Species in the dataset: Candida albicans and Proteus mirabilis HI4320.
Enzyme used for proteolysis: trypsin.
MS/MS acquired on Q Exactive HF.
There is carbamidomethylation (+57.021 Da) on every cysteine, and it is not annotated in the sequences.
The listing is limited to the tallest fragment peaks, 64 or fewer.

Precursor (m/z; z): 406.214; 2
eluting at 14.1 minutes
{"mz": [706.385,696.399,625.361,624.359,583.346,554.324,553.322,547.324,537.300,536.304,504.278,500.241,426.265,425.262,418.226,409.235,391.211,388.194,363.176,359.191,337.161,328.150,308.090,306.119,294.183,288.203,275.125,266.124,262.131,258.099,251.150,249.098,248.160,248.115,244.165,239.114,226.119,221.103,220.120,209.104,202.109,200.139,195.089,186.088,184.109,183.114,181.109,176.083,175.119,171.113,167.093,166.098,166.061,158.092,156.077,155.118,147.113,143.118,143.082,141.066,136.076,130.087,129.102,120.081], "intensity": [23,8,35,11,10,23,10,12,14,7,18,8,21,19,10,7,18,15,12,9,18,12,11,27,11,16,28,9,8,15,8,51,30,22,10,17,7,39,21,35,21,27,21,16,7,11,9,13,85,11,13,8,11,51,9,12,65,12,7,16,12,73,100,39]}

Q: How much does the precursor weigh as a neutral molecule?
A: Neutral mass: 810.413 Da; formula: (m/z − 1.00728) × 2.

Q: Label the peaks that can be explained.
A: 120.081 (Imm-F), 129.102 (y1-H2O), 130.087 (y1-NH3), 147.113 (y1), 209.104 (b4(2+)), 275.125 (b2), 294.183 (y2), 328.150 (b3-H2O), 500.241 (b5-H2O), 537.300 (y5)

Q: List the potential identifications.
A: HHAATFK
Estimated confidence: good, 95%